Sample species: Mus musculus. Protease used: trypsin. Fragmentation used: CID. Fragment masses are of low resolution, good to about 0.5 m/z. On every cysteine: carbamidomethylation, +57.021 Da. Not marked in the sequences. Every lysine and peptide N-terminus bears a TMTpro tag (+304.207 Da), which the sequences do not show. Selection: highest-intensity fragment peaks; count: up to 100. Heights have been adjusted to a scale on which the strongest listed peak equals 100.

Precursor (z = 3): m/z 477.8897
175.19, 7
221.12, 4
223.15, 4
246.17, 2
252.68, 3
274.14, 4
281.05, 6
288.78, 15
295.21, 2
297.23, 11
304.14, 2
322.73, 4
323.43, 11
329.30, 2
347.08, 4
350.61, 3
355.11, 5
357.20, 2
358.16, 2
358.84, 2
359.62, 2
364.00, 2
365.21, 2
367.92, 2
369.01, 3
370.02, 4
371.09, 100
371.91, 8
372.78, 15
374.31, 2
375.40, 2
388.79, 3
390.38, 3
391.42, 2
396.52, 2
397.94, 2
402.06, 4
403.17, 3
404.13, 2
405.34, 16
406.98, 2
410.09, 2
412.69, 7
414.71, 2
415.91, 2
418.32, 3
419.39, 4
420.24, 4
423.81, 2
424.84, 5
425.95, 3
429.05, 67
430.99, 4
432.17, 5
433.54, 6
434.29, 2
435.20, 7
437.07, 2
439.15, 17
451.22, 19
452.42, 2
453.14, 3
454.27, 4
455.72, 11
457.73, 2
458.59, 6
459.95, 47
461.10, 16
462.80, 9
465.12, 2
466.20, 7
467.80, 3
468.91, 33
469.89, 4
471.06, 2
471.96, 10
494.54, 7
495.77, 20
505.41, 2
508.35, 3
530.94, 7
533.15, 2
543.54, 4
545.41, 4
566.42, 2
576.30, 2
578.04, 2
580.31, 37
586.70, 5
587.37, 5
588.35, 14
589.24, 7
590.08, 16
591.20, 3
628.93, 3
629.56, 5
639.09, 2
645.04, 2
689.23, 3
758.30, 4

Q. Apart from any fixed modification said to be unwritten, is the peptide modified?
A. Yes - phosphorylation on S3.

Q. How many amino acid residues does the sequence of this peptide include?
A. The peptide has 10 residues.

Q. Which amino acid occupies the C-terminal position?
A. R (arginine).

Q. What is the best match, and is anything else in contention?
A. RDS(ph)VGGEGDR
P(correct): 0.95
Next best: none close

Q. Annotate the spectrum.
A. 288.78 b2 2+ | 323.43 b3-H3PO4 2+ | 347.08 y3 | 372.78 b4-H3PO4 2+ | 429.05 y8 2+ | 471.96 p-H2O 3+ | 533.15 y5 | 580.31 b9-H3PO4 2+ | 590.08 y6 | 591.20 y6 M+1 | 689.23 y7

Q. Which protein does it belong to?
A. Acetyl-coenzyme A transporter 1 (Slc33a1, Q99J27), residues 40 to 49.